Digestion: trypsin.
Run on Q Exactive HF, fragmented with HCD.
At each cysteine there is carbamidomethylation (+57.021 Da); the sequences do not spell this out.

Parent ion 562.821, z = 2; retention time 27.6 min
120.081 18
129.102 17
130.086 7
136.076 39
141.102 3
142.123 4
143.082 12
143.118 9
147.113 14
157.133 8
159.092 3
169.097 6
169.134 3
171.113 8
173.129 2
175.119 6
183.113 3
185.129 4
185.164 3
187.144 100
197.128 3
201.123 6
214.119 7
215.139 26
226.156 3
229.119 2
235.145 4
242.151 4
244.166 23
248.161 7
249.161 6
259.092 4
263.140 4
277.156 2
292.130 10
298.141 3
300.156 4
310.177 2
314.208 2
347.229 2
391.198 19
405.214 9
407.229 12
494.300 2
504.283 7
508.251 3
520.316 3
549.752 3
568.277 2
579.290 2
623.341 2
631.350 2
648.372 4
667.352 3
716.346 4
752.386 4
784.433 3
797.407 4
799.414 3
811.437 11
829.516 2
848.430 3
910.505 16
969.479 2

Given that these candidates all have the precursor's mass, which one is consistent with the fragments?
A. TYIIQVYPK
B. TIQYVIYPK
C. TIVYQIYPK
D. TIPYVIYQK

C
The counts of b and y ions that match are 3 for A, 6 for B, 9 for C and 4 for D.

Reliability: confident, 99%
Explained peaks:
129.102,y1-H2O
130.086,y1-NH3
136.076,imm. Y
147.113,y1
187.144,a2
197.128,b2-H2O
215.139,b2
226.156,y2-H2O
235.145,int. VY-CO
242.151,int. QI
244.166,y2
249.161,int. IY-CO
263.140,int. VY
277.156,int. IY
292.130,int. YQ
314.208,b3
391.198,int. VYQ
405.214,int. YQI
407.229,y3
504.283,int. IVYQ
520.316,y4
568.277,int. YQIY
631.350,y5-NH3
648.372,y5
811.437,y6
910.505,y7